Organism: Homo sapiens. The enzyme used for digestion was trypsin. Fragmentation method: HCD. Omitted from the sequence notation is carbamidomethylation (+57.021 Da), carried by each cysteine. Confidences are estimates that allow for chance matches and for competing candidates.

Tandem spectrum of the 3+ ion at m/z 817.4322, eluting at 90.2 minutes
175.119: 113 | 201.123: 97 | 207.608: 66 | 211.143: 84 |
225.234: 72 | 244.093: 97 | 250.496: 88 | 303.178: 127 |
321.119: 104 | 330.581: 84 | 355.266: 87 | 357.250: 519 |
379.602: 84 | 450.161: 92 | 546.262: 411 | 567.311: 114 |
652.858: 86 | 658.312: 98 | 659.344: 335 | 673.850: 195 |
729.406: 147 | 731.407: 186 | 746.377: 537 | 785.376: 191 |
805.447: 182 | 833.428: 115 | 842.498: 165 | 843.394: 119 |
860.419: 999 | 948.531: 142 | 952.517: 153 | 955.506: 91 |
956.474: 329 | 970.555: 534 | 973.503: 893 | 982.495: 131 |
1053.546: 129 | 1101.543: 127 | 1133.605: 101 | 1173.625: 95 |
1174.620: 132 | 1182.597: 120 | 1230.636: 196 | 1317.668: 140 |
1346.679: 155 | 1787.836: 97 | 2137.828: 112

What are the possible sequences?
KLISATDIQYSGSLLNSLNEQR
Match confidence: secure

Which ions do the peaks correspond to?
[(175.119, "y1"), (201.123, "internal IS"), (207.608, "y3-18^2"), (244.093, "internal NE"), (303.178, "y2"), (355.266, "b3"), (546.262, "y4"), (567.311, "b10^2"), (659.344, "y5"), (673.850, "b13-18^2"), (729.406, "b7"), (746.377, "y6"), (842.498, "b8"), (843.394, "y7-17"), (860.419, "y7"), (955.506, "y8-18"), (956.474, "y8-17"), (970.555, "b9"), (973.503, "y8"), (1133.605, "b10"), (1173.625, "y10"), (1174.620, "y10 M+1"), (1230.636, "y11"), (1317.668, "y12"), (1346.679, "b13-18")]

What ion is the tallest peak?
The m/z 860.419 peak is y7, meaning the last 7 residues (NSLNEQR), charge 1+.